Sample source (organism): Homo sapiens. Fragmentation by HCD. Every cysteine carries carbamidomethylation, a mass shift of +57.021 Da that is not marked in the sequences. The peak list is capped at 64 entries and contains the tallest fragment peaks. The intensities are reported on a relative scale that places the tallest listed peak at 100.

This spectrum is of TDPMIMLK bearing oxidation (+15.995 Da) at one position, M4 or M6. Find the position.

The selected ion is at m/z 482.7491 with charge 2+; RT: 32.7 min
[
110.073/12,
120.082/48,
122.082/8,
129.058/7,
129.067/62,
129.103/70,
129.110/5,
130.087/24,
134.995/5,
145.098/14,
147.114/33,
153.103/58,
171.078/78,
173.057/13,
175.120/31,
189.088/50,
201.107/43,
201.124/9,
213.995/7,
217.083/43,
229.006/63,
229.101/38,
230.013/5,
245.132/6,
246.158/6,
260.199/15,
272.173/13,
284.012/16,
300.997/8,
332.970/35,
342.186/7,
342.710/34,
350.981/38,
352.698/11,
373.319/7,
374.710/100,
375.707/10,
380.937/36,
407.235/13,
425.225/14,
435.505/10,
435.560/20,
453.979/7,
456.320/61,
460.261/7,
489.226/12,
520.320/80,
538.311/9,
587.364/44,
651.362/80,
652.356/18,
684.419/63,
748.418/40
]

Putting the modification on M6 matches y3+ at 407.235 and y4+ at 520.320; putting it on M4 does not. M6 is the modified position, so the peptide reads TDPMIM[Oxidation]LK.

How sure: 99%
Fragment annotation: 129.103 [y1-H2O+] | 130.087 [y1-NH3+] | 147.114 [y1+] | 189.088 [a2+] | 217.083 [b2+] | 260.199 [y2+] | 342.186 [internal-PMI] | 342.710 [y6-CH4SO++] | 374.710 [y6++] | 407.235 [y3+] | 456.320 [y4-CH4SO+] | 489.226 [internal-PMIM[Oxidation]] | 520.320 [y4+] | 587.364 [y5-CH4SO+] | 651.362 [y5+] | 684.419 [y6-CH4SO+] | 748.418 [y6+]